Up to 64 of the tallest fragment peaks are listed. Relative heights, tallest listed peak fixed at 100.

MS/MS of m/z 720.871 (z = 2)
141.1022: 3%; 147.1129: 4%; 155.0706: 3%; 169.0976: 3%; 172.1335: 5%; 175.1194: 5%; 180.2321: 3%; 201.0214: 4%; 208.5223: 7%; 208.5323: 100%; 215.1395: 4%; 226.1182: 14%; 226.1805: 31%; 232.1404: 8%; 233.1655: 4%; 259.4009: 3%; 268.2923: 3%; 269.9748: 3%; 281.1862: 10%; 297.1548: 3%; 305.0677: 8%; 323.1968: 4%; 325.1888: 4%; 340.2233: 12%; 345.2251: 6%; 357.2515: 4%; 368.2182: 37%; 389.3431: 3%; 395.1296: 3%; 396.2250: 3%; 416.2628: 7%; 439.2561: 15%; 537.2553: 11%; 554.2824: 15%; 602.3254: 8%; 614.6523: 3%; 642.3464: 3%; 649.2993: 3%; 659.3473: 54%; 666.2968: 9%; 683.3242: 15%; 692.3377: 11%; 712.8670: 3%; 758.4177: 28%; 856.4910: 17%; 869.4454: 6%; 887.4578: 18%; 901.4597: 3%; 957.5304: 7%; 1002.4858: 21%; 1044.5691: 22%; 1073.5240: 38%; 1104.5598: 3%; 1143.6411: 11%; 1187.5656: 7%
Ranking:
1. KVNPDEVGGEALGR - 90%
Mods: none
Theoretical neutral mass: 1439.7369 Da
Explained intensity: 26%
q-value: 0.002
Neutral mass: 1439.727 Da
Peptide ends: one end was not made by the enzyme
Residues whose order the peaks leave open: K1-P4, G9-E10
Fragment matches: y1 = 175.1194, y2 = 232.1404, b3-NH3 = 325.1888, y3 = 345.2251, y4 = 416.2628, y6 = 602.3254, y7 = 659.3473, y8 = 758.4177, y9-H2O = 869.4454, y9 = 887.4578, y10 = 1002.4858

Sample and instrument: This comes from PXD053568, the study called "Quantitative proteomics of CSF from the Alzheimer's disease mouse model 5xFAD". The specimen is from Mus musculus. The sample: material: cerebrospinal fluid. Digest: trypsin. Spectra were acquired by HCD fragmentation; the instrument was Q Exactive HF.